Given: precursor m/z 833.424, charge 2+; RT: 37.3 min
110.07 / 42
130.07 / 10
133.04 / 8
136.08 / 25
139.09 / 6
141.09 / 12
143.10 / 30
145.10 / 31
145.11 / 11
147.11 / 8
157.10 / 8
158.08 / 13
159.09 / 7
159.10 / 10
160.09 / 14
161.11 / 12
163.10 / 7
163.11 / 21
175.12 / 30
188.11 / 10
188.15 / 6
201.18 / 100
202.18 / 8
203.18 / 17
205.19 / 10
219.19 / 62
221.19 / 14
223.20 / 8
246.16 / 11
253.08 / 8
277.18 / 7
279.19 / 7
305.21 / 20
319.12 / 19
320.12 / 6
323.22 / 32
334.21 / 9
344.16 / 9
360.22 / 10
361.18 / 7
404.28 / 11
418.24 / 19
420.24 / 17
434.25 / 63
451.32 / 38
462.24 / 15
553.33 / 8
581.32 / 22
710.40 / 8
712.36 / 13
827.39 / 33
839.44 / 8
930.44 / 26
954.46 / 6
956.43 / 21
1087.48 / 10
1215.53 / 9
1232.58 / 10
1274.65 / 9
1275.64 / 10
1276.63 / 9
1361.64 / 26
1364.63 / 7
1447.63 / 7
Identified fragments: y1 +K[+304.2054] 451.32, y7 1232.58, b1 +[+304.2054]-E 434.25, b2 +F 581.32, b3 +M 712.36, b4 +D 827.39, b5 +E 956.43, b6 +M 1087.48, b7 +Q 1215.53, a2 553.33, cleaved tag 305.21
Sequences that fit: {"[+304.2054]-EFMDEMQK[+304.2054]": "confident"}
Mods: an iTRAQ 8-plex tag on the N-terminus and an iTRAQ 8-plex tag on K8 | Chemical formula: C58[13C]14H116N16[15N]2O22S2 | Theoretical neutral mass: 1664.8363 Da | Intensity explained: 23% | Cleavages seen: 7 of 7 | Source protein: Putative microtubule-actin cross-linking factor 1 isoform X7 (C7M84_001425, A0A423TTQ8) | Residues: 136-143

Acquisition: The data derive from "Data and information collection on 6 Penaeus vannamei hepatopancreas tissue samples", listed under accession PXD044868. Organism(s): Penaeus vannamei. Sample details: material: hepatopancreas; treatment: white spot syndrome virus infection; time: 12 h post infection. Proteins were proteolysed with trypsin. Analysis was carried out on Q Exactive HF.